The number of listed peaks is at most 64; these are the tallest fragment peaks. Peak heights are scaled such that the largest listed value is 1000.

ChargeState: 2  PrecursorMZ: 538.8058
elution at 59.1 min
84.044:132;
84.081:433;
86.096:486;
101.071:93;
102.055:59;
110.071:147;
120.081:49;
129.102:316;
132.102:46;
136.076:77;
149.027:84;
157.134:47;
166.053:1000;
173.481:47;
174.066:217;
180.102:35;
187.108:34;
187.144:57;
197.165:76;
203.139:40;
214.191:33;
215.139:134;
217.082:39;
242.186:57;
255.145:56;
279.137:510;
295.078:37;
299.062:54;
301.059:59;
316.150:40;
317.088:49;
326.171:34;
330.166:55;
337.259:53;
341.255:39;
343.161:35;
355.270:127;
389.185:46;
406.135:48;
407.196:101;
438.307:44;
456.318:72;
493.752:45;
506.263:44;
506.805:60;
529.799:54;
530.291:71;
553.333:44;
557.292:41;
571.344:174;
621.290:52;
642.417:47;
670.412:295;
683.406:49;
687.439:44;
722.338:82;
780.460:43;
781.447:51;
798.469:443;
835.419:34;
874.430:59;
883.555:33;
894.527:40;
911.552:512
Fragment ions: 166.05 [y1 +M(+15.99)], 279.14 [y2 +L], 407.20 [y3 +Q], 506.26 [y4 +V], 621.29 [y5 +D], 722.34 [y6 +T], 835.42 [y7 +L], 242.19 [b2 +KL], 355.27 [b3 +L], 456.32 [b4 +T], 571.34 [b5 +D], 670.41 [b6 +V], 798.47 [b7 +Q], 911.55 [b8 +L], 102.06 [y1-CH4SO], 215.14 [y2-CH4SO], 389.19 [y3-H2O], 557.29 [y5-CH4SO], 337.26 [b3-H2O], 438.31 [b4-H2O], 553.33 [b5-H2O], 780.46 [b7-H2O], 781.45 [b7-NH3], 894.53 [b8-NH3], 214.19 [a2], 642.42 [a6], 883.56 [a8], 506.81 [parent-CH4SO(2+)], 529.80 [parent-H2O(2+)], 530.29 [parent-NH3(2+)], 217.08 [int. TD], 316.15 [int. TDV], 330.17 [int. LTD], 343.16 [int. DVQ], 84.04 [imm(Q-NH3)], 84.08 [imm(K-NH3)], 86.10 [imm(L/I)], 101.07 [imm(Q)]
Peptide: KLLTDVQLM(+15.99)
Confidence in the match: 99%
Modifications: oxidation on M9 | Elemental formula: C47H85N11O15S | Calculated monoisotopic mass: 1075.5947 Da | Error: +2.1 ppm | Intensity explained: 75% | Protein: Heat shock factor protein 1 (HSF1, Q00613) | Residues: 139-147

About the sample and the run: Sample: Homo sapiens. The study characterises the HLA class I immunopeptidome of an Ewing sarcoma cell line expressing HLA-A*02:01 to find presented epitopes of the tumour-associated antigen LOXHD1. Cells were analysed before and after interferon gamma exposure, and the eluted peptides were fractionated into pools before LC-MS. No enzymatic digestion preceded the measurement of these peptides. Fragment spectra were generated by HCD and measured on Orbitrap Fusion.